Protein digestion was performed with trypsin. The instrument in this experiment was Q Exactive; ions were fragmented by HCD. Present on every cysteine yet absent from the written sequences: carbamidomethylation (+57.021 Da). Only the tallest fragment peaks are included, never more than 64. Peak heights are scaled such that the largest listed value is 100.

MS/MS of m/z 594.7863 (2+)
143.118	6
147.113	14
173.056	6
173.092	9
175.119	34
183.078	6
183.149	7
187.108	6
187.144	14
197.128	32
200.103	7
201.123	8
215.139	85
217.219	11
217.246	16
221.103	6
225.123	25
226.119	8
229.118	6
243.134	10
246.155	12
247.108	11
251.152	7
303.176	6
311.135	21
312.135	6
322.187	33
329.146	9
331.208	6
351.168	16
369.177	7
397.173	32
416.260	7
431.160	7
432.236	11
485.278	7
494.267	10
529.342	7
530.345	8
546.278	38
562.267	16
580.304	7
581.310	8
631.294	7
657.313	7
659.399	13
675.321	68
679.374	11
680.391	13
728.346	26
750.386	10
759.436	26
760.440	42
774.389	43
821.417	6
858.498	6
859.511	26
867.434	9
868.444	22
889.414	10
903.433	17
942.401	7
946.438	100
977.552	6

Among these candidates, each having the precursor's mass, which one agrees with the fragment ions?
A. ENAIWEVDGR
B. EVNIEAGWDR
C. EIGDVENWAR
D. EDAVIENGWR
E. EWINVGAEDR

Option C. Matched ions (b and y): 1 for A, 2 for B, 9 for C, 3 for D and 1 for E.

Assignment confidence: near certain
Peak annotations:
m/z 173.056: int(GD)
m/z 175.119: y1
m/z 201.123: int(VE-CO)
m/z 215.139: a2
m/z 225.123: b2-H2O
m/z 229.118: int(VE)
m/z 243.134: b2
m/z 246.155: y2
m/z 397.173: b4-H2O
m/z 432.236: y3
m/z 546.278: y4
m/z 657.313: y5-H2O
m/z 675.321: y5
m/z 774.389: y6
m/z 889.414: y7
m/z 946.438: y8
Probably co-isolated: EAQVTELLQR (2+, m/z 593.83): y2 303.176, b3 329.146, y3 416.260, y4 529.342, y6 759.436, y7 858.498